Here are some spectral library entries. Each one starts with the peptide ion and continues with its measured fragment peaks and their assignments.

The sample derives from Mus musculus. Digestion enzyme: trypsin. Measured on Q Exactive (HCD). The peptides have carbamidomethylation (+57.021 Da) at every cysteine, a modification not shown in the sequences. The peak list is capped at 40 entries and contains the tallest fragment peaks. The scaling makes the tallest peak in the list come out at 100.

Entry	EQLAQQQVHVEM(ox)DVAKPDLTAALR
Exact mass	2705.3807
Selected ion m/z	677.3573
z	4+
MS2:
195.077 / 6
200.103 / 7 [int. AQ]
200.140 / 16 [int. AK]
212.103 / 10
223.072 / 8
240.098 / 65 [b2-H2O]
241.079 / 7 [b2-NH3]
257.125 / 8 [int. QQ]
258.109 / 27 [b2]
325.187 / 18
353.182 / 51 [b3-H2O]
424.221 / 13 [b4-H2O]
428.749 / 12 [y8++]
492.795 / 9 [y9++]
531.327 / 8 [y5]
577.855 / 8 [y11++]
594.647 / 6 [y16+++]
644.413 / 16 [y6]
647.336 / 8
648.336 / 9
707.040 / 8
707.369 / 21
713.039 / 10 [y19+++]
728.720 / 8
744.375 / 7
749.724 / 9
750.054 / 27
755.729 / 13 [y20+++]
758.070 / 6
773.410 / 7 [y14++]
774.401 / 7
779.408 / 35 [y21+++]
817.101 / 22 [y22+++]
823.437 / 6
856.490 / 100 [y8]
859.476 / 7
891.463 / 21 [y16++]
940.999 / 8 [y17++]
984.588 / 9 [y9]
1055.621 / 10 [y10]
END
Assignment confidence: 0.99

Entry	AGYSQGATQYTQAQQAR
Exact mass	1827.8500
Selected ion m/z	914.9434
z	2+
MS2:
136.076 / 42 [immonium Y]
138.055 / 18
175.119 / 33 [y1]
188.089 / 11
188.635 / 11
204.087 / 20
246.156 / 21 [y2]
251.105 / 14 [int. YS]
318.501 / 15
374.217 / 17 [y3]
379.161 / 35 [b4]
387.580 / 15
404.294 / 13
422.427 / 16
432.891 / 13
488.253 / 14
498.099 / 15
502.276 / 22 [y4]
573.311 / 21 [y5]
701.370 / 34 [y6]
802.420 / 53 [y7]
897.422 / 21
954.474 / 18
965.480 / 51 [y8]
1093.523 / 31 [y9]
1194.592 / 64 [y10]
1195.579 / 52
1234.993 / 21
1265.616 / 23 [y11]
1322.649 / 100 [y12]
1692.323 / 19
END
Assignment confidence: 0.99

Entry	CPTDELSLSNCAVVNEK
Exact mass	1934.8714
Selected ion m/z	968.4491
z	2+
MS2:
147.113 / 14 [y1]
230.096 / 16 [a2]
258.091 / 24 [b2]
258.145 / 14 [y2-H2O]
276.156 / 27 [y2]
314.134 / 14 [int. PTD]
359.138 / 43 [b3]
373.172 / 25 [y3-NH3]
390.199 / 88 [y3]
443.176 / 22 [int. PTDE]
456.156 / 16 [b4-H2O]
457.141 / 13
474.166 / 42 [b4]
489.268 / 91 [y4]
556.264 / 23 [int. PTDEL]
585.198 / 15 [b5-H2O]
586.185 / 25
588.333 / 29 [y5]
603.210 / 56 [b5]
659.374 / 15 [y6]
688.298 / 23 [a6]
716.291 / 37 [b6]
785.315 / 18 [b7-H2O]
803.312 / 21
819.410 / 23 [y7]
888.430 / 13 [y16++]
898.404 / 15 [b8-H2O]
933.449 / 26 [y8]
934.439 / 14
959.432 / 17 [precursor-H2O++]
959.940 / 37 [precursor-NH3++]
1020.478 / 70 [y9]
1133.562 / 41 [y10]
1220.596 / 100 [y11]
1333.679 / 39 [y12]
1462.722 / 14 [y13]
1463.718 / 18 [y13 M+1]
1577.727 / 17
1678.785 / 15 [y15]
1679.797 / 18 [y15 M+1]
END
Assignment confidence: 0.99